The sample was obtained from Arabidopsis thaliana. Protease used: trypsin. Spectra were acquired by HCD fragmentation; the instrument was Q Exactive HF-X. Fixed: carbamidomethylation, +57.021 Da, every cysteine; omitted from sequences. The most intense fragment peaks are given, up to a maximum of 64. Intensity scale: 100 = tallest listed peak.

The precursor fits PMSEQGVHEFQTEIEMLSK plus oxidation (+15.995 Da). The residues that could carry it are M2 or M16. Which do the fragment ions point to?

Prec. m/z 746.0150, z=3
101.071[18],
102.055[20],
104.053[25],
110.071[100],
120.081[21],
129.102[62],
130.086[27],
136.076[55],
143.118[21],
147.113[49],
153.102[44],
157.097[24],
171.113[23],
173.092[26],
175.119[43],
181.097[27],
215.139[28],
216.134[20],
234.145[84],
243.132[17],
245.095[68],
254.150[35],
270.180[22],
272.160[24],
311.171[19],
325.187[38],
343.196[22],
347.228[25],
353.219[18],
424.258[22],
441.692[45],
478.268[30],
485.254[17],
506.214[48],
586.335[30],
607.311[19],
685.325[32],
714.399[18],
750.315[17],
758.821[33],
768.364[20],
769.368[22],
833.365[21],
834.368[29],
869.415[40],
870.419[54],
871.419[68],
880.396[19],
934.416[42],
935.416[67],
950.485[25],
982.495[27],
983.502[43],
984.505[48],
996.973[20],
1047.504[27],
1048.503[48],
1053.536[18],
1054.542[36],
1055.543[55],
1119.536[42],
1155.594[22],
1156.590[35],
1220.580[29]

Localization to M2 is in line with b2 at 245.095, b8++ at 441.692 and b9++ at 506.214; localization to M16 is not. With the modification at M2, the peptide reads PM[Oxidation]SEQGVHEFQTEIEMLSK.

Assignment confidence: very likely, 95%
Assignments: [(101.071, "imm Q"), (102.055, "imm E"), (104.053, "imm M"), (110.071, "imm H"), (120.081, "imm F"), (129.102, "y1-H2O"), (130.086, "y1-NH3"), (147.113, "y1"), (181.097, "b2-CH4SO"), (216.134, "y2-H2O"), (234.145, "y2"), (245.095, "b2"), (347.228, "y3"), (441.692, "b8++"), (478.268, "y4"), (506.214, "b9++"), (607.311, "y5"), (750.315, "b13-NH3++"), (758.821, "b13++"), (950.485, "y8")]